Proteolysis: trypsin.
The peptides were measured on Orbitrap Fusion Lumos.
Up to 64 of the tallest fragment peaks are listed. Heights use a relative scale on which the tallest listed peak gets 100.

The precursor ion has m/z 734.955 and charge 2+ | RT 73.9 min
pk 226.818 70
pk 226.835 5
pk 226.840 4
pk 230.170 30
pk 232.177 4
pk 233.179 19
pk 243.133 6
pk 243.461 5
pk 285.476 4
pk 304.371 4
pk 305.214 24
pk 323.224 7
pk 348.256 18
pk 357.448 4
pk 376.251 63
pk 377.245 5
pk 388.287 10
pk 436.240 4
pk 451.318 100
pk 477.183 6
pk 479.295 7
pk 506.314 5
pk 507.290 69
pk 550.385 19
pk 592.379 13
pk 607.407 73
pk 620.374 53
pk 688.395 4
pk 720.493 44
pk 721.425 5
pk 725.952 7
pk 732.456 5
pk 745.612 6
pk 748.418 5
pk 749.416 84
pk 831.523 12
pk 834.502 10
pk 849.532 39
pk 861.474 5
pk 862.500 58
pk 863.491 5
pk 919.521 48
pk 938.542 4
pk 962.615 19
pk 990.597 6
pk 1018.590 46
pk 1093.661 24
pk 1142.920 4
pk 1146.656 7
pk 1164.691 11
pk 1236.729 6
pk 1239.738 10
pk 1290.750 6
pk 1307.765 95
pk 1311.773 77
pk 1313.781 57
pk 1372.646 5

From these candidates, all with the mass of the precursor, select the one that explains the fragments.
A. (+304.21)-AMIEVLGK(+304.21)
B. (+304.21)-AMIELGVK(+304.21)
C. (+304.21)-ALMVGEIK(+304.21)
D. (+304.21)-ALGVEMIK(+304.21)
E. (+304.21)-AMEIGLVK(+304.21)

B, sequence (+304.21)-AMIELGVK(+304.21).

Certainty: secure
Fragment matches: int. IE 243.13; intact tag 305.21; a1 348.26; b1 376.25; y1 451.32; a2 479.30; b2 507.29; y2 550.39; a3 592.38; y3 607.41; b3 620.37; y4 720.49; a4 721.43; parent-H2O++ 725.95; b4 749.42; y5-H2O 831.52; a5 834.50; y5 849.53; b5 862.50; b6 919.52; y6 962.62; a7 990.60; b7 1018.59; y7 1093.66